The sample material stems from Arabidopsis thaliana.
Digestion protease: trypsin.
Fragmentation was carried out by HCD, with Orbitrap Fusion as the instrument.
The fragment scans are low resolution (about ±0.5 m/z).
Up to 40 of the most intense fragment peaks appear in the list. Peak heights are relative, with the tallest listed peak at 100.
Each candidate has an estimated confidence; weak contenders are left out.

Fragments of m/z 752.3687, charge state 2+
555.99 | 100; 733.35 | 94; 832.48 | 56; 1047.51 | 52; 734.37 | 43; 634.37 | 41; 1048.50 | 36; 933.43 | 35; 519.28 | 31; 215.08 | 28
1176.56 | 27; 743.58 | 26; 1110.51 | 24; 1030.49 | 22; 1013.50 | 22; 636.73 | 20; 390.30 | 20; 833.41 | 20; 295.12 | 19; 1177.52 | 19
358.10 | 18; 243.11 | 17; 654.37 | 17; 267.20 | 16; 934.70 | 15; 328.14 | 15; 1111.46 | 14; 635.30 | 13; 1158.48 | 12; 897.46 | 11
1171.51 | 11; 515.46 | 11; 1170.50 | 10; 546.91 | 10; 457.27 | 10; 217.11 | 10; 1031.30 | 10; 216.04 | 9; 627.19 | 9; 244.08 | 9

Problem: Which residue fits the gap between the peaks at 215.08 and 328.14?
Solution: A residue mass of 113.08, that of leucine or isoleucine (L/I), matches the observed gap of 113.06.

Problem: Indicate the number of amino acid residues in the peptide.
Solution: Number of residues: 13.

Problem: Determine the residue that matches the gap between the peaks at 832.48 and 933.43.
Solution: That is a gap of 100.95, so it matches threonine (T) (residue mass 101.05).

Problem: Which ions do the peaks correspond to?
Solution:
390.30 → y3
519.28 → y4
634.37 → y5
733.35 → y6
832.48 → y7
933.43 → y8
1047.51 → y9
1176.56 → y10
215.08 → b2
328.14 → b3
457.27 → b4
1030.49 → y9-NH3
1158.48 → y10-H2O
654.37 → b6-H2O
743.58 → parent-H2O++
635.30 → y5 iso1
734.37 → y6 iso1
833.41 → y7 iso1
1031.30 → y9-NH3 iso1
1048.50 → y9 iso1
1177.52 → y10 iso1

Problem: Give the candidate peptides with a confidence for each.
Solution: {"VDLENTVVDESQR": "99%"}

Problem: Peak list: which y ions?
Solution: y3, y4, y5, y6, y7, y8, y9 and y10.

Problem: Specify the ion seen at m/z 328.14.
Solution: The signal at m/z 328.14 corresponds to b3, namely the first 3 residues (VDL), charge 1+.